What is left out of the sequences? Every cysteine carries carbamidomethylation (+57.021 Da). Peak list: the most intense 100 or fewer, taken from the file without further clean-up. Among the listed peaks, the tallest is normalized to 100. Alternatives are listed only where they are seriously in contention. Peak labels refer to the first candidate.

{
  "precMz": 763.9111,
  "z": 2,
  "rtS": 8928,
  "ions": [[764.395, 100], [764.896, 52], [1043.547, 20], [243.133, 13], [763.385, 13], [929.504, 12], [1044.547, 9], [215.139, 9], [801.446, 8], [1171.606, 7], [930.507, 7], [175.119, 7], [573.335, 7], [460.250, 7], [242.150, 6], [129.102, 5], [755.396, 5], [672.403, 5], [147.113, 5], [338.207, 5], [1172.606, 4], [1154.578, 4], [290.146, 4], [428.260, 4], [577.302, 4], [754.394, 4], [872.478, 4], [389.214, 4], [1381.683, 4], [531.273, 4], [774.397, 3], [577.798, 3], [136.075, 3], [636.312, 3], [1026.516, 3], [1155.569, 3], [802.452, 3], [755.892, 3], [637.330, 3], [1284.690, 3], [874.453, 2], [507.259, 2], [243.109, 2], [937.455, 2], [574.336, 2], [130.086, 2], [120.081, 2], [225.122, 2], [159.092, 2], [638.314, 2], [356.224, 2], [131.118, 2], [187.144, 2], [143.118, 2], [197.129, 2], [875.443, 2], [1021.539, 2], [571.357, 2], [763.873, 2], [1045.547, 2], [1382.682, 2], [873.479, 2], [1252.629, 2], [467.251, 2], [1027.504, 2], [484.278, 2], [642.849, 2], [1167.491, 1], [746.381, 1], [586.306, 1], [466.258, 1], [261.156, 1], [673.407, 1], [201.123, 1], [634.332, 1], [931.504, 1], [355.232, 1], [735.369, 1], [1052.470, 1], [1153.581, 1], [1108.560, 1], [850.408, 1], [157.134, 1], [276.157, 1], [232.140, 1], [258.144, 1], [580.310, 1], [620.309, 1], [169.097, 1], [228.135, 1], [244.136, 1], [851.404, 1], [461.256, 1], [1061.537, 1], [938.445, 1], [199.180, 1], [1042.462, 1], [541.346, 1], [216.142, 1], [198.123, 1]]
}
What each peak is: 175.119 y1 +R; 290.146 y2 +D; 389.214 y3 +V; 460.250 y4 +A; 573.335 y5 +L; 672.403 y6 +V; 801.446 y7 +E; 872.478 y8 +A; 929.504 y9 +G; 1043.547 y10 +N; 1171.606 y11 +Q; 586.306 y11^2; 1284.690 y12 +L; 642.849 y12^2; 243.133 b2 +EL; 484.278 b4 +LQ; 1026.516 y10-17; 1154.578 y11-17; 577.302 y11-18^2; 634.332 y12-17^2; 225.122 b2-18; 338.207 b3-18; 467.251 b4-17; 580.310 b5-18; 637.330 b6-18; 638.314 b6-17; 937.455 b9-17; 215.139 a2; 755.396 precursor-17^2; 242.150 int(LQ); 243.109 int(QN); 355.232 int(LLQ); 216.142 a2 13C; 244.136 b2 13C; 461.256 y4 13C; 574.336 y5 13C; 673.407 y6 13C; 755.892 precursor-17^2 13C; 802.452 y7 13C; 873.479 y8 13C; 930.507 y9 13C; 931.504 y9 13C2; 1044.547 y10 13C; 1045.547 y10 13C2; 1172.606 y11 13C
Possible peptides:
* ELLQNGAEVLAVDR - very strong
Matched intensity: 42%; Precursor neutral mass: 1525.808 Da

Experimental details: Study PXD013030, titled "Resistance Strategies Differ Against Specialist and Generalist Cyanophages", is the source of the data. Proteins extracted in 2% SDC with sonication, reduced, alkylated and digested twice with trypsin, desalted on C18 tips; label-free reverse-phase nanoLC (180 min gradient) on a Q Exactive Plus, positive mode, top-10 HCD. Experimental condition: organism: Synechococcus; treatment: uninfected. Peptides were produced with trypsin as the protease. The fragmentation method was HCD.